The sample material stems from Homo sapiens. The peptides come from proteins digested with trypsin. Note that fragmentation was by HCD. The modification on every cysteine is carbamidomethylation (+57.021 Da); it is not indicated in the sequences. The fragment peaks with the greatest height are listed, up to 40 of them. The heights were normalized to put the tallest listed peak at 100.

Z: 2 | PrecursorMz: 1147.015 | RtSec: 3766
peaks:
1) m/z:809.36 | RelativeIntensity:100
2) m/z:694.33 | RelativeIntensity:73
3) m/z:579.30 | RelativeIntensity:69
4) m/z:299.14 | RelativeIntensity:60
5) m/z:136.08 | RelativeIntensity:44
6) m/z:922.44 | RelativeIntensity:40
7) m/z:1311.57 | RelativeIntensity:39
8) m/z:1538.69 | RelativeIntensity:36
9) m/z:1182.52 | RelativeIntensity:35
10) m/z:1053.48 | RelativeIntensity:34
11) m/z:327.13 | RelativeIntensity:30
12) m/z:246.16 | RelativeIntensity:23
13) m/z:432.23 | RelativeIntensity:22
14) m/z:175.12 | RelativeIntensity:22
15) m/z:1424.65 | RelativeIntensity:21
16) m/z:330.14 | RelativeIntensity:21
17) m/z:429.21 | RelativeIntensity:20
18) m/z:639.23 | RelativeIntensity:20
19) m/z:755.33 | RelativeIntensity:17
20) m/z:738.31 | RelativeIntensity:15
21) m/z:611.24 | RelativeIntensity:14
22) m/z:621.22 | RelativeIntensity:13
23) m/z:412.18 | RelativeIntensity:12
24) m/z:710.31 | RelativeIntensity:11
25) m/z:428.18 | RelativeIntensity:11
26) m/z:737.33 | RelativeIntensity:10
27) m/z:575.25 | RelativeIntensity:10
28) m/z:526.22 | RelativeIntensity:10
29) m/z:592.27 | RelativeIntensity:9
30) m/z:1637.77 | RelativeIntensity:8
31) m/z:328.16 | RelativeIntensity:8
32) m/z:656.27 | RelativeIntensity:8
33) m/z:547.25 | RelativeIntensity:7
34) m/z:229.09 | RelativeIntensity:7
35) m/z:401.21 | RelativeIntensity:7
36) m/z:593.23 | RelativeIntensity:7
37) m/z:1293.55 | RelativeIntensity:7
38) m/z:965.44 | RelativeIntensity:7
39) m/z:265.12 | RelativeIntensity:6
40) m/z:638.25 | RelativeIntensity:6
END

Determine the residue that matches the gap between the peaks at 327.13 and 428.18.
For a gap of 101.05, the match is threonine (T), with residue mass 101.05.

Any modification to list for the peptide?
Yes. On the peptide: deamidation on N14.

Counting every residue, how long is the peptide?
Residues: 19.

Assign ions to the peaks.
y1 (175.12) | y2 (246.16) | y3 (432.23) | y4 (579.30) | y5 (694.33) | y6 (809.36) | y7 (922.44) | y8 (1053.48) | y9 (1182.52) | y10 (1311.57) | y11 (1424.65) | y12 (1538.69) | y13 (1637.77) | b2 (327.13) | b3 (428.18) | b6 (656.27) | b7 (755.33) | y10-H2O (1293.55) | b7-H2O (737.33) | b7-NH3 (738.31) | b9-NH3 (965.44) | a2 (299.14) | internal GGN (229.09) | internal YT (265.12) | internal NVN (328.16) | internal TGGN (330.14) | Y immonium (136.08)

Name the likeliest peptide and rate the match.
YYTGGNVNLEEMLN[Deamidated]DFWAR (confidence 99%)

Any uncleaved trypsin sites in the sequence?
There are none.